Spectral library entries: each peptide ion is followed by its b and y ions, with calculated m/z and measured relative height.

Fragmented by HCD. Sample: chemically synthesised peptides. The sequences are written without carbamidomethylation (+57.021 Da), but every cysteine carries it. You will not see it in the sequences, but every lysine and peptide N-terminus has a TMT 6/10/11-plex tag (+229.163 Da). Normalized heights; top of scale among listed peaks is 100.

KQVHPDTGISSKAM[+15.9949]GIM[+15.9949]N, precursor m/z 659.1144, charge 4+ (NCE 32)
133.061	24	y(1)
280.096	92	y(2)
388.569	3	b(6)³⁺
393.180	4	y(3)
407.781	7	b(3)²⁺
441.259	13	b(8)³⁺
450.202	6	y(4)
476.311	55	b(4)²⁺
478.954	10	b(9)³⁺
507.965	7	b(10)³⁺
524.837	2	b(5)²⁺
582.351	28	b(6)²⁺
597.237	4	y(5)
632.874	6	b(7)²⁺
656.061	72	b(12)³⁺
661.385	29	b(8)²⁺
668.274	5	y(6)
679.740	56	b(13)³⁺
717.927	29	b(9)²⁺
728.752	66	b(14)³⁺
747.759	79	b(15)³⁺
761.443	5	b(10)²⁺
785.454	100	b(16)³⁺
834.466	21	b(17)³⁺
951.614	7	b(4)

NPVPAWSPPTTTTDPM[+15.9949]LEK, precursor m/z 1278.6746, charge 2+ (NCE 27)
344.213	28	b(1)
376.276	14	y(1)
441.266	5	b(2)
505.318	4	y(2)
540.334	100	b(3)
618.402	3	y(3)
708.424	14	b(5)
788.411	13	y(12)²⁺
831.927	1	y(13)²⁺
862.491	67	y(5)
894.503	28	b(6)
977.518	5	y(6)
981.536	51	b(7)
1009.011	14	y(16)²⁺
1078.588	3	b(8)
1107.072	11	y(18)²⁺
1179.613	3	y(8)
1276.689	1	b(10)
1377.736	1	b(11)
1478.784	3	b(12)
1575.814	16	y(12)
1662.846	5	y(13)
1694.859	12	b(14)

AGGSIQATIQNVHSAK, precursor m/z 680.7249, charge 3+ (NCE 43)
301.207	14	b(1)
336.206	17	y(4)²⁺
358.229	7	b(2)
376.276	48	y(1)
415.250	14	b(3)
447.313	55	y(2)
502.282	100	b(4)
534.345	99	y(3)
615.366	66	b(5)
743.425	45	b(6)
770.472	8	y(5)
797.431	1	b(14)²⁺
813.462	1	y(13)²⁺
814.462	29	b(7)
884.515	5	y(6)
915.510	24	b(8)
1012.574	3	y(7)
1028.594	5	b(9)
1156.652	3	b(10)
1226.705	1	y(9)
1270.695	3	b(11)

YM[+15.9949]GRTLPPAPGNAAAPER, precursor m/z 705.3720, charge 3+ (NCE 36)
175.119	74	y(1)
377.199	8	b(4)²⁺
393.234	12	b(1)
401.214	16	y(3)
427.723	9	b(5)²⁺
441.725	29	y(9)²⁺
472.251	12	y(4)
477.244	4	y(10)²⁺
484.265	11	b(6)²⁺
525.770	6	y(11)²⁺
532.792	9	b(7)²⁺
540.269	3	b(2)
543.289	20	y(5)
574.296	66	y(12)²⁺
581.318	9	b(8)²⁺
614.326	17	y(6)
616.837	24	b(9)²⁺
630.838	2	y(13)²⁺
665.363	2	b(10)²⁺
693.874	3	b(11)²⁺
728.369	13	y(7)
750.895	14	b(12)²⁺
753.392	2	b(4)
759.413	4	y(15)²⁺
785.390	27	y(8)
786.414	22	b(13)²⁺
787.924	16	y(16)²⁺
821.932	16	b(14)²⁺
854.439	3	b(5)
857.451	14	b(15)²⁺
861.441	4	y(17)²⁺
882.443	100	y(9)
953.480	23	y(10)
967.523	7	b(6)
970.499	9	b(17)²⁺
1050.533	60	y(11)
1147.585	71	y(12)
1232.666	6	b(9)
1260.670	20	y(13)
1361.717	8	y(14)

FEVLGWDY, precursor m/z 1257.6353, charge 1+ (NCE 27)
377.239	9	b(1)
483.187	1	y(3)
506.281	38	b(2)
605.350	61	b(3)
653.293	1	y(5)
718.434	81	b(4)
752.361	1	y(6)
775.455	59	b(5)
881.404	1	y(7)
961.534	50	b(6)
1076.561	100	b(7)

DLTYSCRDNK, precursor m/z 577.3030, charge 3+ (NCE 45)
345.197	100	b(1)
376.276	56	y(1)
458.281	61	b(2)
490.319	56	y(2)
504.758	5	y(6)²⁺
559.329	80	b(3)
563.282	8	b(7)²⁺
586.290	5	y(7)²⁺
605.346	35	y(3)
620.795	15	b(8)²⁺
636.814	6	y(8)²⁺
677.817	5	b(9)²⁺
693.356	31	y(9)²⁺
722.392	31	b(4)
809.424	13	b(5)
969.455	4	b(6)

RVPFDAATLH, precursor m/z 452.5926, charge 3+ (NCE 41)
156.077	100	y(1)
193.639	6	b(1)²⁺
243.174	1	b(2)²⁺
269.161	5	y(2)
291.700	1	b(3)²⁺
365.234	3	b(4)²⁺
386.271	7	b(1)
422.748	100	b(5)²⁺
441.246	1	y(4)
458.266	29	b(6)²⁺
485.340	2	b(2)
493.785	21	b(7)²⁺
544.309	4	b(8)²⁺
844.488	11	b(5)
915.525	4	b(6)
986.562	3	b(7)

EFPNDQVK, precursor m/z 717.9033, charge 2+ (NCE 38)
359.213	100	b(1)
376.276	53	y(1)
465.266	9	y(6)²⁺
475.344	23	y(2)
506.281	62	b(2)
538.801	5	y(7)²⁺
603.403	50	y(3)
718.430	13	y(4)
832.404	51	b(5)
929.525	60	y(6)
960.462	18	b(6)
1059.531	9	b(7)
1076.594	20	y(7)